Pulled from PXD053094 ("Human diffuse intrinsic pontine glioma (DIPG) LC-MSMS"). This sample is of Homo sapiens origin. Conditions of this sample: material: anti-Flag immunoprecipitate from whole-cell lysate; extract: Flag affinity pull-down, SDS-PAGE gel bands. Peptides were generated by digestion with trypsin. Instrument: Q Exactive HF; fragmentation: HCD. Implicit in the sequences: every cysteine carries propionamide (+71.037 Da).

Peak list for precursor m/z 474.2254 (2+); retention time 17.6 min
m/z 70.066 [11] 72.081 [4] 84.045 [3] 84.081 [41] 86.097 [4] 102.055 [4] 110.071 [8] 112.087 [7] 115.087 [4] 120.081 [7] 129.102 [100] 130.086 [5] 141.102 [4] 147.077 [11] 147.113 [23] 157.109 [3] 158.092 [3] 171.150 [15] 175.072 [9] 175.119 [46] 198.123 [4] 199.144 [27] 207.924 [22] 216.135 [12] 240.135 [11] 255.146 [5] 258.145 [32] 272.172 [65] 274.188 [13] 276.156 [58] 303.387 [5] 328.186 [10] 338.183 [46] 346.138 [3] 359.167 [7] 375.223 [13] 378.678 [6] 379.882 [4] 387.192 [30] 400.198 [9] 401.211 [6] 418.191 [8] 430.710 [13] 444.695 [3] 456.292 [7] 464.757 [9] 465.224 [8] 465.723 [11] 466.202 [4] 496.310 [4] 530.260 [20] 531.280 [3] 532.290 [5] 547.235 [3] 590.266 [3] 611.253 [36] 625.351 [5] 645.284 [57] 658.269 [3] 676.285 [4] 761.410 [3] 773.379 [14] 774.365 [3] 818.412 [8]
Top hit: SSKDEEPR
Confidence: near certain
Modified residues: none | Theoretical neutral mass: 946.4356 Da | Precursor mass error: +0.7 ppm | Intensity explained: 41% | Bonds covered: 7 of 7 | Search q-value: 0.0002 | Stretches of unproven order: none
Annotation: 175.119 (y1) | 272.172 (y2) | 401.211 (y3) | 530.260 (y4) | 645.284 (y5) | 773.379 (y6) | 387.192 (y6++) | 430.710 (y7++) | 175.072 (b2) | 418.191 (b4) | 547.235 (b5) | 676.285 (b6) | 157.109 (y1-H2O) | 158.092 (y1-NH3) | 255.146 (y2-NH3) | 378.678 (y6-NH3++) | 658.269 (b6-H2O) | 147.077 (a2) | 465.224 (precursor-H2O++) | 70.066 (immonium P) | 84.045 (immonium E-H2O) | 84.081 (immonium K-NH3) | 102.055 (immonium E) | 112.087 (immonium R-NH3)